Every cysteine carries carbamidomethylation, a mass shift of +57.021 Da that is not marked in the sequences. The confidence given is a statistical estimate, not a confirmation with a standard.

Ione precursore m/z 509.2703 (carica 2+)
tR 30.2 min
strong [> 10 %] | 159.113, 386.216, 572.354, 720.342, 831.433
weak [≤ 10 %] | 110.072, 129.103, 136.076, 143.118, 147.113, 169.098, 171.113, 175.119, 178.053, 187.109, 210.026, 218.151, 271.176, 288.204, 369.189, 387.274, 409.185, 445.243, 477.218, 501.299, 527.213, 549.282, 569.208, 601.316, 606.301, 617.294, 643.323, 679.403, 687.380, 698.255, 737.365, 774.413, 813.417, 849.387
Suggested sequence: SVGSDANVIR, probability 99%
PTMs: none
Theoretical neutral mass: 1016.5251 Da
Matched intensity: 65%
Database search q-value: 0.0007
Protein: FAS1 domain-containing protein (CHLRE_12g492600v5, A8JDR9)
Taxon: Chlamydomonas reinhardtii
Fragment annotation: 175.119 y1, 288.204 y2, 387.274 y3, 572.354 y5, 687.380 y6, 774.413 y7, 831.433 y8, 187.109 b2, 271.176 y2-NH3, 813.417 y8-H2O, 169.098 b2-H2O, 159.113 a2
Looks chimeric with: GLENGYPGGR (2+, m/z 510.25): 171.113 b2, 386.216 y4, 549.282 y5, 606.301 y6, 720.342 y7, 849.387 y8

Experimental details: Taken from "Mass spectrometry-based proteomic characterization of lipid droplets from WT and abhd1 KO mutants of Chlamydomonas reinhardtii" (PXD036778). The sample was obtained from Chlamydomonas reinhardtii. Sample conditions: material: isolated lipid droplets; treatment: nitrogen starvation; genotype: abhd1-2 knockout. enzyme=trypsin. Spectra were acquired on Q Exactive HF.